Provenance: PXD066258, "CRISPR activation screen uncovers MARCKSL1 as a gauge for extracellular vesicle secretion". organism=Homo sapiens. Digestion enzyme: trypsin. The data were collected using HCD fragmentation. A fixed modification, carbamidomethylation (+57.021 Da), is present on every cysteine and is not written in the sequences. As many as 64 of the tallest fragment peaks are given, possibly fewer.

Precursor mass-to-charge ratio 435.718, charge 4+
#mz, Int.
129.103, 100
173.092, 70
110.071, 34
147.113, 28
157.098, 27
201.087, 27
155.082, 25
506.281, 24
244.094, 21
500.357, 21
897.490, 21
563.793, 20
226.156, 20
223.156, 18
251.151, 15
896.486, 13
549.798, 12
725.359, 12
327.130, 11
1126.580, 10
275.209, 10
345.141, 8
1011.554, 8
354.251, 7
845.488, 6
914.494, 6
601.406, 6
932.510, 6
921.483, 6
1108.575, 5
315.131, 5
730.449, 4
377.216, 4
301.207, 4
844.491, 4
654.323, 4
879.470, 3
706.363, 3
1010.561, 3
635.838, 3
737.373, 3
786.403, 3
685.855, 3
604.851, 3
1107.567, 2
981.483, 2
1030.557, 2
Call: AEDGATPSPSN[-17.0265]ETPKKK [0.60]; or something unlisted [0.40]
Measured neutral mass: 1738.843 Da
Labelled peaks: 147.11 [y1] | 275.21 [y2] | 500.36 [y4] | 601.41 [y5] | 301.21 [y5²⁺] | 730.45 [y6] | 914.49 [y8] | 1011.55 [y9] | 506.28 [y9²⁺] | 549.80 [y10²⁺] | 201.09 [b2] | 129.10 [y1-H2O] | 896.49 [y8-H2O] | 173.09 [a2] | 244.09 [internal DGA] | 345.14 [internal DGAT] | 354.25 [internal PKK]